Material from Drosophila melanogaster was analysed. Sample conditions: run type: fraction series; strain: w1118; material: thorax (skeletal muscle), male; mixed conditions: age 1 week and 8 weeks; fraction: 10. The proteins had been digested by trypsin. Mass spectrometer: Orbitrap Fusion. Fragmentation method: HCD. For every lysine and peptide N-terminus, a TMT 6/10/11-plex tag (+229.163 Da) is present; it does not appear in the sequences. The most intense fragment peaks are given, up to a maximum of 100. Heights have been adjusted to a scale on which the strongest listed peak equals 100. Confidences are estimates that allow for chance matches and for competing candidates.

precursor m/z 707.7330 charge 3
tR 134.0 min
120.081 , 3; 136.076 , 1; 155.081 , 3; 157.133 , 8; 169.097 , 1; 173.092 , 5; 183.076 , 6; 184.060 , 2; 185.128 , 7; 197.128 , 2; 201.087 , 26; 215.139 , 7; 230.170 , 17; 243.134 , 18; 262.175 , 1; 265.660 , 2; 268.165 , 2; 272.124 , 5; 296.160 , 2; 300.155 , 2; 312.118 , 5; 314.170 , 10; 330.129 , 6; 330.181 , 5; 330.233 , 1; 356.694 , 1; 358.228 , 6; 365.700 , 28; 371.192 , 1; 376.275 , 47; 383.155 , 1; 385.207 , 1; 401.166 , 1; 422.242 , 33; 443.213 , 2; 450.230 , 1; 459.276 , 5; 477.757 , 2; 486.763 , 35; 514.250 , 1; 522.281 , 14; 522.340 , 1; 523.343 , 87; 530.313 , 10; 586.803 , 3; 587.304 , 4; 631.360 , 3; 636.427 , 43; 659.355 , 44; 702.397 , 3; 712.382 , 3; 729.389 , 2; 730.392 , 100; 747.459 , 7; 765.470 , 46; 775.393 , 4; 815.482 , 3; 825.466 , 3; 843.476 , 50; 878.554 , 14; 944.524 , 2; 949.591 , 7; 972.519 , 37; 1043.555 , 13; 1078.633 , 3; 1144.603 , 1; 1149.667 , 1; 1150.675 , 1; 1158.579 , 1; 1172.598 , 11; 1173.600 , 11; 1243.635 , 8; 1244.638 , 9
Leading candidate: QTAEALEAEAIEIFK
Reliability: 0.99
Modified residues: only the fixed ones | Formula: C90[13C]8H159N19[15N]2O30 | Theoretical neutral mass: 2120.1771 Da | Error: +0.0 ppm | Share of listed intensity explained: 83% | Backbone bonds with an ion: 14 of 14 | Protein match: Glucosidase 2 subunit beta (GCS2beta, Q9VJD1) | Species: Drosophila melanogaster
Fragment annotation:
376.275,y1
523.343,y2
262.175,y2++
636.427,y3
765.470,y4
878.554,y5
949.591,y6
1078.633,y7
1149.667,y8
358.228,b1
459.276,b2
530.313,b3
659.355,b4
730.392,b5
843.476,b6
972.519,b7
1043.555,b8
1172.598,b9
1243.635,b10
747.459,y4-H2O
712.382,b5-H2O
825.466,b6-H2O
330.233,a1
631.360,a4
702.397,a5
815.482,a6
944.524,a7
1144.603,a9
155.081,internal TA-H2O
157.133,internal AL-CO
173.092,internal TA
183.076,internal AE-H2O
185.128,internal AL
201.087,internal AE
215.139,internal LE-CO
243.134,internal LE
272.124,internal AEA
296.160,internal EAL-H2O
312.118,internal EAE-H2O
314.170,internal EAL
330.129,internal EAE
385.207,internal AEAL
401.166,internal EAEA
443.213,internal EALE
120.081,imm F
230.170,whole tag
1150.675,y8 isotope
1173.600,b9 isotope
1244.638,b10 isotope